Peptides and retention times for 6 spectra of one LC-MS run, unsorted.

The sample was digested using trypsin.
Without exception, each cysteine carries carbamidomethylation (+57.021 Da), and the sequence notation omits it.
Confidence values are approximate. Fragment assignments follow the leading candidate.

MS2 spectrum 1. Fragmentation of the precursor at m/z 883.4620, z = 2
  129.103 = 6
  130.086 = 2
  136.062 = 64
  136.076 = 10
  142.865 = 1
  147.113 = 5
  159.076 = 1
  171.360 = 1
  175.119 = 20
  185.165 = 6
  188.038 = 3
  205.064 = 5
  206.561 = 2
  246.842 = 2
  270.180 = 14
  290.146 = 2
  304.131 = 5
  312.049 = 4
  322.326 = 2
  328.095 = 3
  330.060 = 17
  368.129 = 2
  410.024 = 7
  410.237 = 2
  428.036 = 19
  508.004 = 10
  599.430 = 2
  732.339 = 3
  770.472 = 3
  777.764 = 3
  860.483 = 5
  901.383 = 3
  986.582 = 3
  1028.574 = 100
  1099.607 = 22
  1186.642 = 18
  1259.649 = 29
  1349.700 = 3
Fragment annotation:
immonium Y	136.076
SA internal	159.076
y1	175.119
a2	185.165
GM[Oxidation] internal	205.064
b3	270.180
y2	290.146
VGM[Oxidation] internal	304.131
GM[Oxidation]Y internal	368.129
y8	860.483
y10	1028.574
y11	1099.607
y12	1186.642
y13	1349.700
ID: IVGM[Oxidation]YSAPAGSTVLIDR (0.99)
Recorded at 49.9 min

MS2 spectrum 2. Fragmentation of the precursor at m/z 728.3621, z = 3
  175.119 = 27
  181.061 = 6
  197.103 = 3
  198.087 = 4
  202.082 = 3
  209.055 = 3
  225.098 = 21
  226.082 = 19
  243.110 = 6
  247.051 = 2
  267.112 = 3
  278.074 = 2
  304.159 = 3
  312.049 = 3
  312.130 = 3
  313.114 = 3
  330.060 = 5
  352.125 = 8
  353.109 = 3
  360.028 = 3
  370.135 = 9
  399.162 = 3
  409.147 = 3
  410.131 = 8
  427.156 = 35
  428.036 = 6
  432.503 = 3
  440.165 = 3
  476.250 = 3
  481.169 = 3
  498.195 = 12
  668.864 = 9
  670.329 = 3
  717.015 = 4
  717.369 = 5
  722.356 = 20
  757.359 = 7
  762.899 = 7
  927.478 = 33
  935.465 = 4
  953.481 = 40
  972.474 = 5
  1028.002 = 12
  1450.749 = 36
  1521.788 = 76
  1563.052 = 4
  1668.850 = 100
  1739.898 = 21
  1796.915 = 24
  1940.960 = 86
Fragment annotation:
y1	175.119
NS internal	202.082
b2-18	225.098
b2-17	226.082
b2	243.110
y2	304.159
b3-18	312.130
b3-17	313.114
b4-17	370.135
b5-17	427.156
b6-17	498.195
y12^2	668.864
y6	670.329
y13-17^2	717.369
prec-18^3	722.356
y7	757.359
y18^2	927.478
y9-18	935.465
y9	953.481
y20^2	1028.002
y13	1450.749
y14	1521.788
y15	1668.850
y16	1739.898
y17	1796.915
y19	1940.960
ID: QNSGGAFANINRPVSGATHER (0.99)
Recorded at 36.9 min

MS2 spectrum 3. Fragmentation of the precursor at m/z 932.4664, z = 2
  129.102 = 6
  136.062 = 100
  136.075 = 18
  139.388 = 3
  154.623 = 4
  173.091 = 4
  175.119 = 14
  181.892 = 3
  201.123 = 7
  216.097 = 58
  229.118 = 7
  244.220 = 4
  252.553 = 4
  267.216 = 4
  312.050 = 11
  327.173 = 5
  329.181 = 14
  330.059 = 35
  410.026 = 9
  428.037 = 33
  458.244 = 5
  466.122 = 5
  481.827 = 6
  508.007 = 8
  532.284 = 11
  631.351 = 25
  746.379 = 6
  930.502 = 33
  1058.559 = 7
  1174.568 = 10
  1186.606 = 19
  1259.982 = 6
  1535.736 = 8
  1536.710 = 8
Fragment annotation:
immonium Y	136.075
y1	175.119
LD-28 internal	201.123
b2	216.097
LD internal	229.118
b3	329.181
y4	532.284
y5	631.351
y6	746.379
y8	930.502
y9	1058.559
y10	1186.606
y13	1535.736
ID: SQLADYQQALDVQQTR (0.99)
Recorded at 49.4 min

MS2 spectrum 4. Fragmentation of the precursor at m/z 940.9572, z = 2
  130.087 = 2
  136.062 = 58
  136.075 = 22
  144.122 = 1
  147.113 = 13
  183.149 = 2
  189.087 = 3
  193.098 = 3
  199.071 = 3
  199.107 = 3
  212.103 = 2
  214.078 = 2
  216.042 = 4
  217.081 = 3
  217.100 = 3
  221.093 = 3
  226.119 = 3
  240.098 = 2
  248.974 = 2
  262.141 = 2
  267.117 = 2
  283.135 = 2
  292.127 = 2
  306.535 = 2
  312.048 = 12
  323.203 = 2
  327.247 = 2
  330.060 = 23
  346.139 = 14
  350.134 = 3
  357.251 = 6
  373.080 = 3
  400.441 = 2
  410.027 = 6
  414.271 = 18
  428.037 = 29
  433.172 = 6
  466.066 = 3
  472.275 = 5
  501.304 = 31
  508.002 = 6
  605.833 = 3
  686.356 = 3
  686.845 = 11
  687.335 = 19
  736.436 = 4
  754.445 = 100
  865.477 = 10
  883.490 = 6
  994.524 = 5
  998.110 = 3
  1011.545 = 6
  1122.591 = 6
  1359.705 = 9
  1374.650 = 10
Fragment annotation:
y1-17	130.087
immonium Y	136.075
y1	147.113
a2	189.087
GY-28 internal	193.098
b2-18	199.071
b2	217.081
GY internal	221.093
b3-18	346.139
y3	357.251
y4	414.271
b4-18	433.172
y5	501.304
y8-18	736.436
y8	754.445
y9-18	865.477
y9	883.490
y10-17	994.524
y10	1011.545
y11-17	1122.591
y13	1359.705
ID: DTFSAGYQQEPGVSGPLK (0.99)
Recorded at 47.9 min

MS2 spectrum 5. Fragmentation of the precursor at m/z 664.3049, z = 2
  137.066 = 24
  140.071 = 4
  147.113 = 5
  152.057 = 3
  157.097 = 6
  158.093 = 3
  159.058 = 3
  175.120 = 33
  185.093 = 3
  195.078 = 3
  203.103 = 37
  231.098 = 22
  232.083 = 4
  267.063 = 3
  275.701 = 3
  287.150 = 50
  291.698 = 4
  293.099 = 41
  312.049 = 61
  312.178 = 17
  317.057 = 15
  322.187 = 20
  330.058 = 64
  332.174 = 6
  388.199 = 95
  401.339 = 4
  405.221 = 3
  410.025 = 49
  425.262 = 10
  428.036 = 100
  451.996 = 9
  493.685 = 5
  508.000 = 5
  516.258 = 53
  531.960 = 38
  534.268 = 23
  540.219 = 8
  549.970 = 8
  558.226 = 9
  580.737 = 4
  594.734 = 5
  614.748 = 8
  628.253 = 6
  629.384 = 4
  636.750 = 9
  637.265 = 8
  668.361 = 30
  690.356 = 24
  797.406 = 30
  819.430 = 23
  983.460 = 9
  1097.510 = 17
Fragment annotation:
y1-17	158.093
y1	175.120
a2	203.103
b2	231.098
y2	312.178
y3	425.262
y5	668.361
y6	797.406
y8	983.460
y9	1097.510
ID: TENGEEGWIHR (0.99)
Recorded at 37.0 min

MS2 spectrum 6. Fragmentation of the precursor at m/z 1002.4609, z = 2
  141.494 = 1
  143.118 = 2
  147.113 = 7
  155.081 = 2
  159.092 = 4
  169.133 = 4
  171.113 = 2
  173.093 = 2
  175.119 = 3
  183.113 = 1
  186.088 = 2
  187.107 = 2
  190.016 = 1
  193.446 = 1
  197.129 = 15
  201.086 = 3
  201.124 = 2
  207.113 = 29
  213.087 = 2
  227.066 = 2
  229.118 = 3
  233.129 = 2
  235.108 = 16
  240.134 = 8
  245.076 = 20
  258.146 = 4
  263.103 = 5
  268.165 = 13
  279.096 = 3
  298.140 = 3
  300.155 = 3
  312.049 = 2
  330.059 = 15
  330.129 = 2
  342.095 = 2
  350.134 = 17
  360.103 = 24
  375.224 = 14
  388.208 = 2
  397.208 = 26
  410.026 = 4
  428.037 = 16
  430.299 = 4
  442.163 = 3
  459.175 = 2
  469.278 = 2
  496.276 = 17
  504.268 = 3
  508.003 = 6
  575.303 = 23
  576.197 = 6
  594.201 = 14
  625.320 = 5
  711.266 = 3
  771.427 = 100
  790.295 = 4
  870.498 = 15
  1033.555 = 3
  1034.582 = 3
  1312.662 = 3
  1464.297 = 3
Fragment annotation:
VA-28 internal	143.118
y1	147.113
VP-28 internal	169.133
VA internal	171.113
AE-28 internal	173.093
VP internal	197.129
AE internal	201.086
EV-28 internal	201.124
a2	207.113
DE-18 internal	227.066
EV internal	229.118
b2	235.108
DE internal	245.076
y2-18	258.146
FD internal	263.103
PVA internal	268.165
DY internal	279.096
VAE internal	300.155
DVD internal	330.129
DED-18 internal	342.095
b3	350.134
DED internal	360.103
y3	375.224
PVAE internal	397.208
DYY internal	442.163
DEDV internal	459.175
PVAEV internal	496.276
y4	504.268
y5	575.303
b5-18	576.197
b5	594.201
PVAEVE internal	625.320
y7	771.427
b7-18	790.295
y8	870.498
y9	1033.555
ID: SFDEDVDYYVPVAEVEK (0.99)
Recorded at 61.5 min